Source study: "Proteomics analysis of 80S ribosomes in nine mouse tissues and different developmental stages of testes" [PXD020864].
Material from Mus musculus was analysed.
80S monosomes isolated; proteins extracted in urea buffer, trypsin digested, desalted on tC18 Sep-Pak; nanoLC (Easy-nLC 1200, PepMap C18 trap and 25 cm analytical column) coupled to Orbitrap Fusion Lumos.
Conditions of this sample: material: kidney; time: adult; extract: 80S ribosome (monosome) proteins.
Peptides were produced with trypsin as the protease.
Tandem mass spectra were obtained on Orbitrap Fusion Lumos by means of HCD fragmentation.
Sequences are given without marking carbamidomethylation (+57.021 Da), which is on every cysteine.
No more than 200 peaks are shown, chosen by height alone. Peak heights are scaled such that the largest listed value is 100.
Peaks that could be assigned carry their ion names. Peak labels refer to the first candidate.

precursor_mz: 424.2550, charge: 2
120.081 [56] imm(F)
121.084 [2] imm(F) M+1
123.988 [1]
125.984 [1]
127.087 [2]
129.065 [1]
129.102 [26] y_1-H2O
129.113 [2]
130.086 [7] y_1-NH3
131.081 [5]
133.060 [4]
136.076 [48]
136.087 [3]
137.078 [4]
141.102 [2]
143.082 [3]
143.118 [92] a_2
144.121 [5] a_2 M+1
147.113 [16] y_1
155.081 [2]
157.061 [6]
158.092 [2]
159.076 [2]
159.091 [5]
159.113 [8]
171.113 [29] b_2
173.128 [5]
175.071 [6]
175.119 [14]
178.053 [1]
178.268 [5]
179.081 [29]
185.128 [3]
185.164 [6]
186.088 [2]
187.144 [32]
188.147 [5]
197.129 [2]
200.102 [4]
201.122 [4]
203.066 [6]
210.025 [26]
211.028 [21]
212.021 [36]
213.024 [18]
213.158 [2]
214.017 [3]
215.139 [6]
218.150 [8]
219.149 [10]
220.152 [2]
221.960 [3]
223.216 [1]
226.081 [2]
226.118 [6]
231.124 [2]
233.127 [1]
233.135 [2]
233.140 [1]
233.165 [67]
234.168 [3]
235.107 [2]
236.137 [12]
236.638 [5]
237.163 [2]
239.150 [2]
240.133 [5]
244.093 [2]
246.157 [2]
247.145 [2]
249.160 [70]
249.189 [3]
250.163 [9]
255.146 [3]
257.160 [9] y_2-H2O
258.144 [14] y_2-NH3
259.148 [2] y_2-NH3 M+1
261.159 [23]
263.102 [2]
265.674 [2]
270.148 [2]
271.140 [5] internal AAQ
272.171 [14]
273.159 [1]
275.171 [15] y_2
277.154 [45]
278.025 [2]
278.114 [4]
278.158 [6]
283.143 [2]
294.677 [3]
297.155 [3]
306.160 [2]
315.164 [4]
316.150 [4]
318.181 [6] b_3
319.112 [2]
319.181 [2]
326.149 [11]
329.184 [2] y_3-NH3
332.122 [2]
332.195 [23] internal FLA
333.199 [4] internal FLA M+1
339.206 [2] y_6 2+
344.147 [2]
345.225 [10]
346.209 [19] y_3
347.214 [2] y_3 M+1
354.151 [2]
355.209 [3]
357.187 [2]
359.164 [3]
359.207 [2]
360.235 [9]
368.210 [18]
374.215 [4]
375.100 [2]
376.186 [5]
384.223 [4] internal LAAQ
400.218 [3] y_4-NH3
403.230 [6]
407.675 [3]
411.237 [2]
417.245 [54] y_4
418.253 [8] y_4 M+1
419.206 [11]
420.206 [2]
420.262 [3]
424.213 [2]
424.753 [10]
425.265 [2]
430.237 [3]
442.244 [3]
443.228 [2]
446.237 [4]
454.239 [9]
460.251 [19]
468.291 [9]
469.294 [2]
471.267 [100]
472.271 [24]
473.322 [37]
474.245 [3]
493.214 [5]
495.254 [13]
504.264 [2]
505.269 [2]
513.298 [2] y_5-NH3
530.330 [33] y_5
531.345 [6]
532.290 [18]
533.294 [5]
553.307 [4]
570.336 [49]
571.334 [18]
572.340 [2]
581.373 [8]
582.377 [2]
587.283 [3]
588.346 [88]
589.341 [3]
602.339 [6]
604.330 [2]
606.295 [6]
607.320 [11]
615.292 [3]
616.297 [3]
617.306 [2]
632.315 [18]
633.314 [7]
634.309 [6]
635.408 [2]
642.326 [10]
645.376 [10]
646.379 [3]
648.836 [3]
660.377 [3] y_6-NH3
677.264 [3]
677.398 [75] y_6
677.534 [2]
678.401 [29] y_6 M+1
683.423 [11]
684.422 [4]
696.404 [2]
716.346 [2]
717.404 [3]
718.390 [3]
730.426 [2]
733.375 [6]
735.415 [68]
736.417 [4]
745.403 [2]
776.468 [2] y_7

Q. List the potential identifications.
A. AVFLAAQK (secure)

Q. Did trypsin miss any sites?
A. Missed cleavages: none.